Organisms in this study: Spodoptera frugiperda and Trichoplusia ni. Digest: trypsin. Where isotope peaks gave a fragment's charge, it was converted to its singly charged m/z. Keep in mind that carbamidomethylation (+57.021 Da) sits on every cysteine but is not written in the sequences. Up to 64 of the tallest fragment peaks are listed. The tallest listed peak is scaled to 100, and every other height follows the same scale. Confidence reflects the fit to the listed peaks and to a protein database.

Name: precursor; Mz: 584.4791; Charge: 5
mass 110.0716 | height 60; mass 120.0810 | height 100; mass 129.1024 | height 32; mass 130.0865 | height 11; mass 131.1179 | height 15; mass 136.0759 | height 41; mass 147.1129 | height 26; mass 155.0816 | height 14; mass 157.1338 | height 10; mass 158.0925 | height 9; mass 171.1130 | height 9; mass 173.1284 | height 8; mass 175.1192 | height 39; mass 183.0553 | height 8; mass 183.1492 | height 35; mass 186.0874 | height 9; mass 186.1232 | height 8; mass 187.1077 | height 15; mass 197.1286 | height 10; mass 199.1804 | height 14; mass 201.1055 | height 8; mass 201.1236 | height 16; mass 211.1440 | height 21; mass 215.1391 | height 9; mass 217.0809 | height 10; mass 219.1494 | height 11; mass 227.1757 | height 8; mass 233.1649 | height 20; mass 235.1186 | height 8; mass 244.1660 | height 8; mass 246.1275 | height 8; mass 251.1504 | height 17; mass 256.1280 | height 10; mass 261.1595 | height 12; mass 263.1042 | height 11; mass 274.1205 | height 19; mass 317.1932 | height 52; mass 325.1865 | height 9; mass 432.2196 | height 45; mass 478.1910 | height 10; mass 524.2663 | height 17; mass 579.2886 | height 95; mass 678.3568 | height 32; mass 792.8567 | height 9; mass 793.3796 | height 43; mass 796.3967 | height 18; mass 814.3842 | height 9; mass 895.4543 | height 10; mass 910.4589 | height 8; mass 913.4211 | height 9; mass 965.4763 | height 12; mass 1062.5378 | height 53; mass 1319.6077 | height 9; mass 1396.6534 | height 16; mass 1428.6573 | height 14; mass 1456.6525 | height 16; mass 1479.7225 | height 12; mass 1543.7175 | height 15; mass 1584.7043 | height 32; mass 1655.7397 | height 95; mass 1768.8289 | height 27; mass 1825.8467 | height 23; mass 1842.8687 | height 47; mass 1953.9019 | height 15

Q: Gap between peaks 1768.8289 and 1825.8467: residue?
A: The gap equals 57.0178 and corresponds to glycine (G), which has a residue mass of 57.0215.

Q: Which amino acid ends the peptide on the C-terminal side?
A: Arginine, symbol R.

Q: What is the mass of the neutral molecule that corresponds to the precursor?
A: M = (m/z − 1.00728) × 5 = 2917.359 Da.

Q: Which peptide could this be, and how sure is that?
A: LCLHPHDM(ox)ADLHAGALGQATDVFDAAR
Match confidence: 0.99
Alternatives: n/a

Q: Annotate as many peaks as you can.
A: 120.0810: Imm-F, 579.2886: y5+, 1655.7397: b15+, 110.0716: Imm-H, 317.1932: y3+, 432.2196: y4+, 793.3796: y7+, 175.1192: y1+, 678.3568: y6+, 1584.7043: b14+, 1768.8289: b16+, 1825.8467: b17+, 274.1205: b2+, 524.2663: b4+, 251.1504: int LH, 1456.6525: b12+, 1953.9019: b18+, 1428.6573: a12+, 965.4763: y9+, 263.1042: int FD, 217.0809: int TD, 792.8567: b14++, 158.0925: y1-NH3+, 171.1130: int LG, 913.4211: b17++, 186.0874: int GQ, 246.1275: a2+, 235.1186: int HP

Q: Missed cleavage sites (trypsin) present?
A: No site was missed.

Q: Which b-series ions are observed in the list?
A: b2, b4, b12, b14, b15, b16, b17 and b18.

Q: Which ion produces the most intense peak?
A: m/z 120.0810 is identified as Imm-F, representing the immonium ion of phenylalanine.

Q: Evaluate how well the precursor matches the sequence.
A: That is an error of -0.3 ppm, since the calculated m/z is 584.4793.